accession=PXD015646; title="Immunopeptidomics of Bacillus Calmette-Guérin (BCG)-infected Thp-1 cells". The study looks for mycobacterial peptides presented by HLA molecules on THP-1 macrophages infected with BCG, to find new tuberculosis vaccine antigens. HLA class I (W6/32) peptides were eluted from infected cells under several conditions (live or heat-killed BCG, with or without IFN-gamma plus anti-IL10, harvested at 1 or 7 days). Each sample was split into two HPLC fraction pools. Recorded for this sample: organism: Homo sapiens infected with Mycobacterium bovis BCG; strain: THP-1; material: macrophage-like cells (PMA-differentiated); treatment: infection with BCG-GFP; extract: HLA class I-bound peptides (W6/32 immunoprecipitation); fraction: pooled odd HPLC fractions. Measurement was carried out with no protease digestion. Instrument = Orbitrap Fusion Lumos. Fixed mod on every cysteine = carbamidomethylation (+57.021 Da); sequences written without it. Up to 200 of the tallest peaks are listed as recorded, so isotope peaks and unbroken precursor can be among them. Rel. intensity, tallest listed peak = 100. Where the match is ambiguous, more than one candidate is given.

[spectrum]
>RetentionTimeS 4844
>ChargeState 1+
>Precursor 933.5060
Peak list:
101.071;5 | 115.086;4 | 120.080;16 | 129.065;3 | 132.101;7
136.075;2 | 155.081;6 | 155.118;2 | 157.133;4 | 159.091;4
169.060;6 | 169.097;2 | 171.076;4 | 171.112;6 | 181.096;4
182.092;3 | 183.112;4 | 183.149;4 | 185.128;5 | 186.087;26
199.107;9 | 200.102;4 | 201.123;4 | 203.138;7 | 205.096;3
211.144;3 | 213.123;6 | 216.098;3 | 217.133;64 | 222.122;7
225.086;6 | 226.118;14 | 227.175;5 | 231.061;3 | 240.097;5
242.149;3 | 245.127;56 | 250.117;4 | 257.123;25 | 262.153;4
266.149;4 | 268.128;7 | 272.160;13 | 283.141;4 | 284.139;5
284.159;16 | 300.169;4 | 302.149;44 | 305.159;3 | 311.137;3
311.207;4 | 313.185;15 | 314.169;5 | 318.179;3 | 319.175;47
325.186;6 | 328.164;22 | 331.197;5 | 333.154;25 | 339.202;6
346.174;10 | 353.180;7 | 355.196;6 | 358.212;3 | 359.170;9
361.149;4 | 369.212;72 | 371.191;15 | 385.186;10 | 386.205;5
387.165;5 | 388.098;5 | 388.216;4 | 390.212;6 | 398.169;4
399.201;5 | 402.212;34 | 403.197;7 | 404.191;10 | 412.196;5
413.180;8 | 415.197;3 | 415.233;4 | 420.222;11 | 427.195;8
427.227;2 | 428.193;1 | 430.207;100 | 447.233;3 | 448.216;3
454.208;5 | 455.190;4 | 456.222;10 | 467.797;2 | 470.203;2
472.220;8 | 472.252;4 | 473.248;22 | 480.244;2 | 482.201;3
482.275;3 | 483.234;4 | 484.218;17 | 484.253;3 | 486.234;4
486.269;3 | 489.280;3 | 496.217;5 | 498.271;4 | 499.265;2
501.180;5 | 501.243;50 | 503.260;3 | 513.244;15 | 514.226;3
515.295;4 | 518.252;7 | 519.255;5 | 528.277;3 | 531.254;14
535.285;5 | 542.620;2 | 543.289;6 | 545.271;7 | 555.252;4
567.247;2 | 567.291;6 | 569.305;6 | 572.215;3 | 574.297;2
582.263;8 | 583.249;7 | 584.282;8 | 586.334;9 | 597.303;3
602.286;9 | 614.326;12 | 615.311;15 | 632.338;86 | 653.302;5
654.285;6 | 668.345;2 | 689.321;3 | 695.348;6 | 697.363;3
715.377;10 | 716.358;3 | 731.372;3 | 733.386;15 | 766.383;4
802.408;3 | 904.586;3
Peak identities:
| m/z | ion |
|---|---|
| 632.338 | y6 |
| 120.080 | imm F |
| 615.311 | y6-NH3 |
| 733.386 | y7 |
| 313.185 | y3-H2O |
| 371.191 | y4-NH3 |
| 715.377 | y7-H2O |
| 132.101 | y1 |
| 203.138 | y2 |
| 331.197 | y3 |
| 535.285 | y5 |
| 185.128 | y2-H2O |
| 101.071 | imm Q |
| 388.216 | y4 |
| 201.123 | b2 |
| 716.358 | y7-NH3 |
| 528.277 | b5-H2O |
| 802.408 | b8 |
| 731.372 | b7 |
Call: LSTPFGQAL
Certainty: very strong
Also possible: none
PTMs: none | Theoretical neutral mass: 932.4967 Da | Error: +2.1 ppm | Explained intensity: 16% | Bonds covered: 7 of 8 | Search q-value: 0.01 | Protein match: Desumoylating isopeptidase 1 (DESI1, Q6ICB0)